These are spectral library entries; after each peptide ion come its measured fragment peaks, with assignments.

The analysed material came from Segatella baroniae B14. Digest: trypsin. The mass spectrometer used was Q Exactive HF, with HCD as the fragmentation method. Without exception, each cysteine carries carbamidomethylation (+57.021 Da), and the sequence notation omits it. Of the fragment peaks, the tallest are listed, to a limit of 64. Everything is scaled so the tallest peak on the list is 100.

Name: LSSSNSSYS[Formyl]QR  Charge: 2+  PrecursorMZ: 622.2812
86.097 100 immonium L/I
87.056 10 immonium N
110.072 7
125.107 6
129.066 7
129.102 6
136.076 10 immonium Y
147.077 15 SS-28 internal
155.118 15
157.061 12 SS-18 internal
173.128 55 a2
175.071 16 SS internal
175.119 17 y1
183.113 29 b2-18
201.124 38 b2
202.082 11 SN internal
214.086 10
215.732 7
244.092 7 S[Formyl]Q internal
253.092 7
253.119 6
270.145 26 b3-18
271.104 10
303.177 8 y2
357.178 6 b4-18
358.135 8
376.147 7 SSSN internal
383.162 5
418.207 25 y3
426.187 10 y7-18^2
426.678 6 y7-17^2
454.194 5
469.702 10 y8-18^2
470.197 5 y8-17^2
504.212 8
504.705 5
513.224 8
513.712 6 y9-17^2
535.262 8
558.302 20
581.270 45 y4
613.801 8
668.299 75 y5
709.324 12
737.319 6 y6-18
755.333 97 y6
823.366 9
852.356 15 y7-17
869.375 71 y7
938.395 5 y8-18
939.379 9 y8-17
949.407 6
956.406 60 y8
997.435 13
1025.436 6 y9-18
1026.411 9 y9-17
1043.439 100 y9
1084.454 7
1094.446 6
1095.426 5
1112.458 8 y10-18
1113.453 11 y10-17
1130.470 61 y10
1140.454 6
How sure: 0.90

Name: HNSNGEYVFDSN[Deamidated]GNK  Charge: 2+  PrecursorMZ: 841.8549
129.102 34 y1-18
130.086 7 y1-17
147.113 14 y1
175.119 10
207.088 22
210.609 8
224.114 7 a2
226.118 9
235.082 22 b2-17
244.129 8 y2-17
252.109 100 b2
261.156 19 y2
283.139 6
291.119 10
318.177 61 y3
339.140 13 b3
398.168 6
416.177 6 y4-17
433.204 40 y4
453.184 11 b4
454.172 6
502.230 10 y5-18
503.211 7 y5-17
520.236 78 y5
617.252 7 y6-18
622.218 9 b6-17
635.262 37 y6
639.248 26 b6
640.242 6
747.294 9
764.323 14 y7-18
765.307 6 y7-17
774.316 10 a7
777.503 7
781.343 7
782.332 57 y7
785.286 12 b7-17
802.311 30 b7
824.332 13
825.471 11
832.851 28 precursor-18^2
833.345 46 precursor-17^2
873.384 11 a8
881.399 24 y8
883.379 5
884.353 15 b8-17
901.380 38 b8
1031.427 7 b9-17
1044.462 23 y9
1048.447 15 b9
1146.445 10 b10-17
1163.474 30 b10
1173.512 6 y10
1229.543 7
1230.526 17 y11
1233.482 6 b11-17
1250.509 9 b11
1344.573 13 y12
1365.531 16 b12
1413.593 8 y13-18
1431.602 41 y13
1528.622 10 y14-17
1545.642 25 y14
1556.604 7
How sure: 0.99

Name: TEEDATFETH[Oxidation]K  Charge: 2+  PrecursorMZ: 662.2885
101.071 5
102.055 7 immonium E
110.072 3 immonium H
120.081 2 immonium F
129.102 5 y1-18
130.086 5 y1-17
140.071 18
147.113 7 y1
159.076 4 DA-28 internal
168.066 14
170.045 4
185.092 16
187.072 4 DA internal
203.103 100 a2
213.087 8 b2-18
231.098 73 b2
241.081 4 EE-18 internal
245.077 3 ED internal
259.092 4 EE internal
270.109 3
277.119 3 FE internal
283.140 10 y2-17
298.104 2 EDA-18 internal
300.167 7 y2
316.114 2 EDA internal
342.129 5 b3-18
356.110 7
360.140 8 b3
366.140 3 ETH[Oxidation]-18 internal
378.166 3 TFE internal
381.141 5
384.150 2 ETH[Oxidation] internal
399.151 7
401.214 29 y3
417.166 3
457.157 3 b4-18
475.167 7 b4
494.239 3
500.205 2
510.180 4
512.246 30 y4-18
528.196 7 b5-18
529.219 2
530.258 23 y4
531.227 3
546.211 4
593.755 5
629.248 2 b6-18
632.267 2
641.304 3
659.320 2 y5-18
677.326 41 y5
760.359 4 y6-18
778.373 36 y6
831.402 6 y7-18
849.411 26 y7
946.430 4 y8-18
947.409 3 y8-17
964.438 30 y8
1057.464 5
1075.469 23 y9-18
1093.479 45 y9
1204.509 2 y10-18
1222.521 3 y10
How sure: 0.90

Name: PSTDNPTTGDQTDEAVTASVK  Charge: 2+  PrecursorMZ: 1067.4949
147.112 6 y1
167.082 11 b2-18
185.092 8 b2
237.086 6
246.181 8 y2
268.129 9 b3-18
301.211 8
333.214 21 y3
383.157 9 b4-18
401.167 43 b4
404.252 18 y4
426.198 5
452.178 8
470.187 19
487.216 6 a5
497.203 8 b5-18
498.181 35 b5-17
505.297 50 y5
515.210 47 b5
599.250 6
604.368 14 y6
612.259 8 b6
675.401 14 y7
678.274 7
696.279 8 b7-17
713.309 11 b7
730.301 8
778.339 5
779.323 9
796.342 9 b8-18
804.450 19 y8
810.396 27 y16^2
814.354 12 b8
816.339 11
867.417 6 y17^2
919.471 9 y9
920.458 5
945.386 7
962.527 9
986.414 13 b10
1020.519 18 y10
1049.478 12
1058.487 16 precursor-18^2
1115.487 11
1125.646 21
1131.552 6 y11-17
1148.585 23 y11
1222.674 8
1263.613 16 y12
1302.633 5 y13-18
1320.629 70 y13
1330.537 6 b13
1403.678 5 y14-18
1421.677 38 y14
1460.604 5
1522.719 20 y15
1530.623 6 b15
1601.765 9 y16-18
1619.296 6
1619.776 100 y16
1629.684 7 b16
1733.836 14 y17
1734.806 12
1848.858 8 y18
How sure: 0.99

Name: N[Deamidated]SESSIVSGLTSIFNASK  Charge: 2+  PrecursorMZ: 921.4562
129.102 8 y1-18
136.075 6
147.113 7 y1
169.097 8
197.127 6 LT-18 internal
199.071 7
201.123 6 SI internal
203.066 7 b2
215.138 10 LT internal
228.134 5
234.145 6 y2
244.093 7
244.165 17
270.144 5
286.103 8
301.217 6
305.181 6 y3
314.098 14 b3-18
315.202 12
332.107 9 b3
399.187 6
401.128 11 b4-18
419.140 10 b4
419.223 16 y4
431.188 8
452.138 6
470.151 25
487.185 6
488.161 24 b5-18
506.172 12 b5
566.292 38 y5
583.233 17
591.259 7 a6
601.246 29 b6-18
619.253 10 b6
679.372 10 y6
684.355 8
690.329 5
700.313 8 b7-18
766.409 18 y7
867.455 29 y8
868.446 12
891.450 7
903.424 5
958.495 7
980.545 13 y9
981.524 7
1037.560 52 y10
1043.573 8
1106.580 6 y11-18
1107.559 6 y11-17
1124.593 100 y11
1128.601 11
1205.650 6 y12-18
1206.629 8 y12-17
1223.661 91 y12
1243.635 13
1312.737 9
1313.754 27
1336.745 21 y13
1356.705 5
1423.787 13 y14
1424.819 5
1510.790 9
How sure: 0.99

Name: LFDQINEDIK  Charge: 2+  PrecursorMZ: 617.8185
86.097 92 immonium L/I
87.080 9
101.071 12 immonium Q
110.072 7
119.082 41
120.081 91 immonium F
129.102 53 y1-18
130.086 14 y1-17
136.076 33
147.113 29 y1
175.119 11
195.076 17
200.139 13 IN-28 internal
201.123 8
211.108 9
213.086 8
226.118 11
228.134 50 IN internal
230.113 52
233.165 78 a2
240.098 8
244.092 35 DQ internal
244.128 13
258.108 11
260.197 19 y2
261.156 100 b2
277.118 9
337.149 10
339.166 8
340.149 10
355.161 10
357.176 37 DQI internal
359.119 14 NED internal
372.192 35
373.171 9
375.224 8 y3
376.186 8 b3
390.198 41
405.177 12
454.189 8
455.178 7
471.218 14 DQIN internal
472.204 18 INED internal
487.216 12 b4-17
504.242 35 b4
515.207 9
547.259 8
565.269 7
572.178 8
582.286 9
599.315 10 b5-18
600.302 27 b5-17
664.340 8
689.342 7
731.394 15 y6
803.450 8
842.425 8 y7-17
859.452 10 y7
890.500 13
891.502 19
974.478 40 y8
1003.585 11
1004.588 27
1121.547 9 y9
How sure: 0.99